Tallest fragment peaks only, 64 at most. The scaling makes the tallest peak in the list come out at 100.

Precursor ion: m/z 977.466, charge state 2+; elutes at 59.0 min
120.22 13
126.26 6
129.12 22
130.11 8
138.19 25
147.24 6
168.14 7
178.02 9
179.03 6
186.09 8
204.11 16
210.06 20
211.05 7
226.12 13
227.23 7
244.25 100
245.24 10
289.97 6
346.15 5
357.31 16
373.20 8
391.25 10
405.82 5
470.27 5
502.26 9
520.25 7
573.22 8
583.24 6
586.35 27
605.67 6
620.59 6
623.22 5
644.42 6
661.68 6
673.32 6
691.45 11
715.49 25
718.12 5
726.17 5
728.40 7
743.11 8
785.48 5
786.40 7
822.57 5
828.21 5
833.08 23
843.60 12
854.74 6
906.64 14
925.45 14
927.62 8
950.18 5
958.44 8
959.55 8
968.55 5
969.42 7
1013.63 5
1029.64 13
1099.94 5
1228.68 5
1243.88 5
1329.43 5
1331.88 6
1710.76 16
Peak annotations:
- y1, 147.24
- y2, 244.25
- y3, 357.31
- y4, 470.27
- y6, 644.42
- y7, 715.49
- y8, 843.60
- y9, 958.44
- y10, 1029.64
- y12, 1228.68
- y13, 1331.88
- y14^2, 718.12
- y16^2, 833.08
- y17^2, 906.64
- b4, 391.25
- b5, 520.25
- b6, 623.22
- b7, 726.17
- b9, 925.45
- b14^2, 691.45
- b17, 1710.76
- y1-H2O, 129.12
- y2-H2O, 226.12
- b4-H2O, 373.20
- b5-H2O, 502.26
- Imm-F, 120.22
Top hit: AAFTECCQAADKAACLLPK
Probability correct: 99%
Molecular formula: C83H136N22O26S3
Theoretical neutral mass: 1952.9158 Da
Source protein: Albumin (ALB, P02768)
Species: Homo sapiens
Neutral mass: 1952.917 Da
Stretches of unproven order: Q8-A9

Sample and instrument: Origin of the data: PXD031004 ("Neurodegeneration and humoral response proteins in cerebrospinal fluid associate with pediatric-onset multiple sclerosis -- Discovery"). The sample comes from Homo sapiens. Sample details: material: cerebrospinal fluid; time: first demyelinating attack. The digest was prepared with trypsin. MS used: Orbitrap Fusion. Low-resolution MS/MS; allow 0.5 m/z on fragment masses.